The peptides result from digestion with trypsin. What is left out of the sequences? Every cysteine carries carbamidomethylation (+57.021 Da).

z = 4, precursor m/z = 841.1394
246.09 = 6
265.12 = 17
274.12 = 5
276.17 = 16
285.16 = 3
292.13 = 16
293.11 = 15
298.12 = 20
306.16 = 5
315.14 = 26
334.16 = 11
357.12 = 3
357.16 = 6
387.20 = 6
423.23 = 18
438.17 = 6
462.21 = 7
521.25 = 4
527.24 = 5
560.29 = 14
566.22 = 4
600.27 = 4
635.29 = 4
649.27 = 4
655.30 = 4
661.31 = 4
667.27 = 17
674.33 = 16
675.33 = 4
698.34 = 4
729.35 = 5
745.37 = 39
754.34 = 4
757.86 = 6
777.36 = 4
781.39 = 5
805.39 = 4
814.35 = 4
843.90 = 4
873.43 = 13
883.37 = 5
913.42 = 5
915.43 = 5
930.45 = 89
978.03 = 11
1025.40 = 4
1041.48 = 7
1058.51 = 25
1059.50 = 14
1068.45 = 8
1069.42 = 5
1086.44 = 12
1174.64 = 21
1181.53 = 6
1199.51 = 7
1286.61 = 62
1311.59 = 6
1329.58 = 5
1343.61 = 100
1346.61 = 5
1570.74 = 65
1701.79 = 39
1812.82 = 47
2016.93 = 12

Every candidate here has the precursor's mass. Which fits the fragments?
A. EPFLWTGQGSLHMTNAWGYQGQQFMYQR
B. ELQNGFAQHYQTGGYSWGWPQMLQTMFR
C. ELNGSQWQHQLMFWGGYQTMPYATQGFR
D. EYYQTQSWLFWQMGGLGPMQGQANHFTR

Candidate D: EYYQTQSWLFWQMGGLGPMQGQANHFTR. Ion types: b and y; matched: 1 for A, 0 for B, 1 for C and 17 for D.

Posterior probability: 99%
Interpreted peaks: 276.17 y2, 423.23 y3, 560.29 y4, 674.33 y5, 745.37 y6, 873.43 y7, 930.45 y8, 1058.51 y9, 1286.61 y11, 1343.61 y12, 1570.74 y15, 1701.79 y16, 915.43 y17++, 293.11 b2, 1086.44 b8, 1199.51 b9, 1346.61 b10, 913.42 y8-NH3, 1041.48 y9-NH3, 521.25 y9-NH3++, 635.29 y11-NH3++, 777.36 y15-NH3++, 1812.82 y17-NH3, 438.17 b3-H2O, 566.22 b4-H2O, 667.27 b5-H2O, 1068.45 b8-H2O, 1069.42 b8-NH3, 1181.53 b9-H2O, 1329.58 b10-NH3, 265.12 a2, 246.09 internal MGG, 274.12 internal SW, 292.13 internal YQ, 306.16 internal FW-CO, 315.14 internal WQ, 334.16 internal FW, 387.20 internal SWL, 462.21 internal FWQ